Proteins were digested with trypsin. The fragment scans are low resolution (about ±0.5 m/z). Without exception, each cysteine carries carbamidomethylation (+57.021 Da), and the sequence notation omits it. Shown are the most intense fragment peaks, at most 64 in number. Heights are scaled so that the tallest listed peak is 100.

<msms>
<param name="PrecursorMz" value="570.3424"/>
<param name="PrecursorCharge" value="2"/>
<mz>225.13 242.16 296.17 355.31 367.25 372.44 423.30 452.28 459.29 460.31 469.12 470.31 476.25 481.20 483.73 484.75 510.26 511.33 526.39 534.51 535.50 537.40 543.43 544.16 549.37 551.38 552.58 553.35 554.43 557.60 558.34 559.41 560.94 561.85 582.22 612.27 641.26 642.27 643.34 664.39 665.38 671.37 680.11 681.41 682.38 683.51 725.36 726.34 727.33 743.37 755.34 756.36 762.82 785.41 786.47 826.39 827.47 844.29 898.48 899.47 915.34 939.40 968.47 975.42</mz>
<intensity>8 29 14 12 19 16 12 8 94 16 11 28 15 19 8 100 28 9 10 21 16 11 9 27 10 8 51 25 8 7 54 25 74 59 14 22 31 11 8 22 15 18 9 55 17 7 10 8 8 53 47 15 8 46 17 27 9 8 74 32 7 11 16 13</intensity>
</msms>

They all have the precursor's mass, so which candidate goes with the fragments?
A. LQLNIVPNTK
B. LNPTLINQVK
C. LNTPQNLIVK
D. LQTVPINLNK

A, that is, LQLNIVPNTK.

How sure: confident
Explained peaks:
y4 459.29
y5 558.34
y6 671.37
y7 785.41
y8 898.48
b2 242.16
b3 355.31
b5 582.22
b6 681.41
b2-NH3 225.13
b4-NH3 452.28
b6-NH3 664.39
y4 isotope 460.31
y5 isotope 559.41
b6 isotope 682.38
y7 isotope 786.47
y8 isotope 899.47